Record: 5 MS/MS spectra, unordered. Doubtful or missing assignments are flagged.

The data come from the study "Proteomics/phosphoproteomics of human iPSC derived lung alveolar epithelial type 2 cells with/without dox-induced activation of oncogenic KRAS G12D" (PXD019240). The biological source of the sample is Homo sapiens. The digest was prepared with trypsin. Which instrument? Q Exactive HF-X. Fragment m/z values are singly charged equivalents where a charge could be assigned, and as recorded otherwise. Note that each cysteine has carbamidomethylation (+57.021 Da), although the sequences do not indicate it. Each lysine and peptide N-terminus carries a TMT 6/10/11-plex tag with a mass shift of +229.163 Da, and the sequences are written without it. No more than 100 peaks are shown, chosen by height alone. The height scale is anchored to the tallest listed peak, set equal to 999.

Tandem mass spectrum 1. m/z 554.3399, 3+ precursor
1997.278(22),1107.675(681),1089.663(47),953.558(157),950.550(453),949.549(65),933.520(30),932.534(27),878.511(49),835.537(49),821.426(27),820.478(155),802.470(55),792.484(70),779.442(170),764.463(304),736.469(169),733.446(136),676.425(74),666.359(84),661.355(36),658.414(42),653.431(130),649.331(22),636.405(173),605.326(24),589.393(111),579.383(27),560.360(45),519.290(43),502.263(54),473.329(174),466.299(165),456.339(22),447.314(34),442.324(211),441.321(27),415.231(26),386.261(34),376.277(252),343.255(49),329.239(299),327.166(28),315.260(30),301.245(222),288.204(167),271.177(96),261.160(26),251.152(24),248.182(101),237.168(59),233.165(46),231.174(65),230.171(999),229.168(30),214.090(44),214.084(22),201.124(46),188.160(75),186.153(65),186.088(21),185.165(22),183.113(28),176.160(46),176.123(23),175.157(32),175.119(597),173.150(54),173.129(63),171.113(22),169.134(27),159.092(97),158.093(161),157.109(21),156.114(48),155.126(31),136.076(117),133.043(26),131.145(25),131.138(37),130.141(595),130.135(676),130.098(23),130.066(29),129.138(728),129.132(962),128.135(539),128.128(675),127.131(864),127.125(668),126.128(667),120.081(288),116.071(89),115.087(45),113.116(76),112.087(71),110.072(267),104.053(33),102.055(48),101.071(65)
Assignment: none found

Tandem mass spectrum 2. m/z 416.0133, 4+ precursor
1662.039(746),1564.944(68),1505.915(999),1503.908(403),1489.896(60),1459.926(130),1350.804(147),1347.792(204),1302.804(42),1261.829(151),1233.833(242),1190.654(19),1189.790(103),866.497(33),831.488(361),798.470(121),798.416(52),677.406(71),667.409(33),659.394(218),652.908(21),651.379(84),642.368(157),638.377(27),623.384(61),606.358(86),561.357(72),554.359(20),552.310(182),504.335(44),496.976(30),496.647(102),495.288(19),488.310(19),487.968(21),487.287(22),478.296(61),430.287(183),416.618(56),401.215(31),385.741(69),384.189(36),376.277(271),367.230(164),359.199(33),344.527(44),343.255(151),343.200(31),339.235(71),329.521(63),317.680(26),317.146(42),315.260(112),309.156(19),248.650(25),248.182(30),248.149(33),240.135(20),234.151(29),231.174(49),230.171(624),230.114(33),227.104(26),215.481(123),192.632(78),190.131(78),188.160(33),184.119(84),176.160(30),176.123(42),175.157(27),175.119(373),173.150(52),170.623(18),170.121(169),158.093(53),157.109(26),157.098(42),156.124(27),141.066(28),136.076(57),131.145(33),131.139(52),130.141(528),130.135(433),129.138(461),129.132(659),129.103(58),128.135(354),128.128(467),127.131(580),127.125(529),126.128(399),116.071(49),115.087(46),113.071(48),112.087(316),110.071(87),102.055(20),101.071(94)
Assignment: TKSGKAPER, low
Assigned peaks: immonium E = 102.055, immonium R-NH3 = 112.087, reporter = 126.128, reporter = 127.125, reporter = 127.131, reporter = 128.128, reporter = 128.135, reporter = 129.132, reporter = 129.138, reporter = 130.135, reporter = 130.141, reporter = 131.139, reporter = 131.145, y1-H2O = 157.109, y1-NH3 = 158.093, y1 = 175.119, y1 iso1 = 176.123, tag ion = 230.171, tag ion iso1 = 231.174, y3-NH3 = 384.189, y3 = 401.215, y7++ = 487.287, b5 = 1189.790

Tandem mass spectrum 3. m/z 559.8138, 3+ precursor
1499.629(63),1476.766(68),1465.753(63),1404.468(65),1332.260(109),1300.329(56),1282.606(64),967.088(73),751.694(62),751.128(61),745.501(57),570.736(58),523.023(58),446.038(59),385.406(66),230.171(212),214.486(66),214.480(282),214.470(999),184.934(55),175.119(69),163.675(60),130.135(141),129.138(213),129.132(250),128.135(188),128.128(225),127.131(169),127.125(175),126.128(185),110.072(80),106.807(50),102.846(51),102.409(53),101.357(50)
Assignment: no reliable match

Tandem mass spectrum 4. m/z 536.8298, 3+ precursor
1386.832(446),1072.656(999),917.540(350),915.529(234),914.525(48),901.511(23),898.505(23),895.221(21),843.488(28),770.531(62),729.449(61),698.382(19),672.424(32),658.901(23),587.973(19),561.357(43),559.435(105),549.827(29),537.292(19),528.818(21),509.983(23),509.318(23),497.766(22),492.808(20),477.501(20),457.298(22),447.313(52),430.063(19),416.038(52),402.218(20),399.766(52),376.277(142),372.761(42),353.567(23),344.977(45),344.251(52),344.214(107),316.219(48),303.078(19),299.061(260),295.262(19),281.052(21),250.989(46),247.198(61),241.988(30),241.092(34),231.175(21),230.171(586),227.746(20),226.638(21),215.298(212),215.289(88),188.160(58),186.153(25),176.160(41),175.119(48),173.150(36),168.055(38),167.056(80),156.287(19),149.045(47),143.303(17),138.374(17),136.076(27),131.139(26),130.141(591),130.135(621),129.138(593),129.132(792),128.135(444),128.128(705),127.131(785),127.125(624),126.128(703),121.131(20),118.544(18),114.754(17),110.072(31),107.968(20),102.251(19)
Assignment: unassigned

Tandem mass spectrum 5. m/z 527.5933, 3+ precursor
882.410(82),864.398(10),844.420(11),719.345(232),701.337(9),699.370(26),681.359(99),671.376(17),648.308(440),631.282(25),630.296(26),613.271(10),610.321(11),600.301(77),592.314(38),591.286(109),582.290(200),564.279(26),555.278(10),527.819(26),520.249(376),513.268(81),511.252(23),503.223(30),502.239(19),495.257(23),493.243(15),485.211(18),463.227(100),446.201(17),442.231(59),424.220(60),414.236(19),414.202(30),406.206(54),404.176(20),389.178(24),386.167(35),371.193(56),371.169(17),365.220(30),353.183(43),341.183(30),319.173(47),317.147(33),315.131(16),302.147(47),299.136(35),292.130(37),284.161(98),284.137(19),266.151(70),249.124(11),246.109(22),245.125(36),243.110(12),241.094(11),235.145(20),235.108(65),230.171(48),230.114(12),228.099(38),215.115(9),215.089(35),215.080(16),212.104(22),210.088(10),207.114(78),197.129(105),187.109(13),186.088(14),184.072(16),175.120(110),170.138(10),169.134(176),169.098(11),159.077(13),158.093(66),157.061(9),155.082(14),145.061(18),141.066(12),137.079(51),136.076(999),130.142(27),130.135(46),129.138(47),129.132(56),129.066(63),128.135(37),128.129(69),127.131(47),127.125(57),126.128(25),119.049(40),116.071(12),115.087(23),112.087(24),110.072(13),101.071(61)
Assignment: none found